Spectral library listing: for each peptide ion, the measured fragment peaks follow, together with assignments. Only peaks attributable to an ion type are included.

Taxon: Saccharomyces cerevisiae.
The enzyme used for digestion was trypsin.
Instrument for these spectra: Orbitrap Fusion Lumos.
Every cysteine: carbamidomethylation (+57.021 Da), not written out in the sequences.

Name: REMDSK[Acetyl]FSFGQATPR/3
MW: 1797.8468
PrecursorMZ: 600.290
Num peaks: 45
175.12 4 y1
186.09 2 internal GQ
207.11 11 internal FS-CO
217.10 4 internal FS-H2O
235.11 8 internal FS
255.15 6 y2-NH3
272.17 18 y2
277.66 3 y5-H2O^2
333.16 2 internal FGQ
373.22 15 y3
386.18 12 b6-H2O^2
388.71 3 y7^2
395.18 3 b6^2
426.25 4 y4-H2O
444.26 26 y4
468.72 3 b7^2
503.23 4 b8-H2O^2
512.23 8 b8^2
532.22 17 b4
555.29 4 y5-NH3
572.32 20 y5
594.29 2 prec-H2O^3
594.62 3 prec-NH3^3
611.33 3 y6-H2O
612.31 8 y6-NH3
619.25 7 b5
629.34 100 y6
713.82 3 b12^2
759.38 2 y7-NH3
761.36 15 a6
771.35 5 b6-H2O
776.41 51 y7
789.36 85 b6
845.43 6 y8-H2O
863.44 64 y8
908.43 12 a7
936.42 27 b7
992.49 3 y9-H2O
995.46 4 a8
1005.45 20 b8-H2O
1010.51 30 y9
1023.46 24 b8
1142.53 4 a9
1170.52 5 b9
1227.55 5 b10
Certainty: fairly confident

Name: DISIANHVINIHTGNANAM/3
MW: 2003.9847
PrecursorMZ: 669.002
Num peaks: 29
150.06 33 y1
157.13 10 internal IA-CO
185.13 16 internal IA
201.12 100 a2
221.10 18 y2
229.12 19 b2
298.14 10 b3-H2O
316.15 18 b3
411.22 11 b4-H2O
664.36 7 b12^2
751.37 12 b7
780.37 6 y15-NH3^2
780.87 8 y15-NH3^2 iso1
791.91 17 b15-NH3^2
800.41 22 b15^2
835.93 41 b16^2
850.44 12 b8
880.43 33 y17-NH3^2
884.44 14 b17-NH3^2
888.94 8 y17^2
892.96 58 b17^2
919.96 11 b18-NH3^2
928.47 29 b18^2
963.53 8 b9
1025.45 6 y10-NH3
1077.57 8 b10
1138.53 8 y11-NH3
1190.65 17 b11
1327.71 7 b12
Certainty: confident

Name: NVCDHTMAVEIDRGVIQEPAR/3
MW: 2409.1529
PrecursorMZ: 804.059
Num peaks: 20
175.12 22 y1
186.12 46 a2
214.12 24 b2
343.21 15 y3
513.30 27 y9^2
627.35 11 y11^2
691.87 10 y12^2
733.02 40 y19^3
766.04 14 y20^3
776.92 12 y14^2
777.43 17 y14^2 iso1
798.05 29 prec-H2O^3
842.45 33 y15^2
869.48 11 y8
892.97 61 y16^2
952.99 18 y17-NH3^2
961.50 39 y17^2
1019.01 53 y18^2
1090.52 9 y19-NH3^2
1099.03 100 y19^2
Certainty: confident